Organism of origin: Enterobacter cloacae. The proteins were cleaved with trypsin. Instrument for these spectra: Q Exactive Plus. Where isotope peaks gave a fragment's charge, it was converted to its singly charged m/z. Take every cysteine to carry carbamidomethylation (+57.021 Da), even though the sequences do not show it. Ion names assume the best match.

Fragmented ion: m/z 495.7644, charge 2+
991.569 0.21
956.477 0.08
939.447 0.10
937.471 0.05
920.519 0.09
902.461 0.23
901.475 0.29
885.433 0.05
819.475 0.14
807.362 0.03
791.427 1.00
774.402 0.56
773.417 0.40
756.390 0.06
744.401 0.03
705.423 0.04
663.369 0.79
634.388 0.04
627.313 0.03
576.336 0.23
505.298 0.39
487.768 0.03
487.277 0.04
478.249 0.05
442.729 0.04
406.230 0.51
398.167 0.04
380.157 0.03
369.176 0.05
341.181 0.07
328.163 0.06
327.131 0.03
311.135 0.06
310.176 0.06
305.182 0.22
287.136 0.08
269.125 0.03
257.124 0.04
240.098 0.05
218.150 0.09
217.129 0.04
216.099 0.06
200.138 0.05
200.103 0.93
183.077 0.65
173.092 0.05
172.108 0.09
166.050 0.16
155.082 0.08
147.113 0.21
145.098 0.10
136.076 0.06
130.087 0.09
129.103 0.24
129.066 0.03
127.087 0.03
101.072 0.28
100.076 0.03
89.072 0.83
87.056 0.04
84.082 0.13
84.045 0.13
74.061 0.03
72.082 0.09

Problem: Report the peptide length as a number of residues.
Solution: 10 amino acid residues.

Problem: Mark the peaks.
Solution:
791.43: y8
200.10: b2
663.37: y7
183.08: b2-NH3
774.40: y8-NH3
406.23: y4
773.42: y8-H2O
505.30: y5
901.48: y9-H2O
101.07: Q immonium
129.10: y1-H2O
576.34: y6
902.46: y9-NH3
305.18: y3
147.11: y1
84.08: K-NH3 immonium
84.05: Q-NH3 immonium
172.11: a2
130.09: y1-NH3
218.15: y2
72.08: V immonium
287.14: int(QSA)
328.16: b3
311.14: b3-NH3
216.10: int(QS)
200.14: y2-H2O
398.17: b4-NH3
257.12: int(QQ)
269.13: int(QSA-H2O)
74.06: T immonium

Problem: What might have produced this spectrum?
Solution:
  AQQSAVTSAK (confidence 0.99)

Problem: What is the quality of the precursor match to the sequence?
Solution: Using the theoretical m/z of 495.7644, one obtains an error of +0.1 ppm.

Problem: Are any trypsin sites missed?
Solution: None present.

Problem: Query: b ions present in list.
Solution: b2 and b3.